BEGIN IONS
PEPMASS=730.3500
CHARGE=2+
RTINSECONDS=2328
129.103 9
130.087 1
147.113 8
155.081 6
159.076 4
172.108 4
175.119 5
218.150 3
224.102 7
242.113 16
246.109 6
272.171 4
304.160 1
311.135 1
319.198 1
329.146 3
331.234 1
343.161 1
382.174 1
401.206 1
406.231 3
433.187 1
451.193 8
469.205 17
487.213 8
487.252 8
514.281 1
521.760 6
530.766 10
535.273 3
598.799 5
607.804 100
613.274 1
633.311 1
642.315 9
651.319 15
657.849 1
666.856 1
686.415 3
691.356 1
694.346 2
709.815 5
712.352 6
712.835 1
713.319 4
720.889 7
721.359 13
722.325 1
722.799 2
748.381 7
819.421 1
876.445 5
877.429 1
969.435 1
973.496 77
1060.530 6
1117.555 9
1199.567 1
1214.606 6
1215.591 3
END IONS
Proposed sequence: TGSPGSPGAGGVQ[Deamidated]STAK 90%
Mods: deamidation on Q13
Formula: C59H98N18O25
Mass error: -6.6 ppm
Intensity explained: 85%
From protein: Cytoplasmic dynein 1 light intermediate chain 2 (DYNC1LI2, O43237)
Position in protein: 441-457
Protein's organism: Homo sapiens
Residues the ladder does not order: T1-G2, G11-V12
Ions assigned:
y1-18	129.10
y1-17	130.09
y1	147.11
int. PG	155.08
b2	159.08
y2	218.15
int. GSP-18	224.10
int. GSP	242.11
b3	246.11
y3	319.20
int. SPGS	329.15
b4	343.16
b5-18	382.17
y9-18^2+	401.21
y4	406.23
b6-18	469.21
b6	487.21
y11^2+	487.25
y12-18^2+	521.76
y12^2+	530.77
y5	535.27
y14-18^2+	598.80
y14^2+	607.80
y15-18^2+	642.32
y15^2+	651.32
y7	691.36
parent-18^2+	721.36
y8	748.38
y9	819.42
y10	876.45
y11	973.50
y12	1060.53
y13	1117.56
y14	1214.61

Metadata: Sample species: Homo sapiens. Sample conditions: material: glioblastoma cell line cells. Peptides were fragmented with HCD.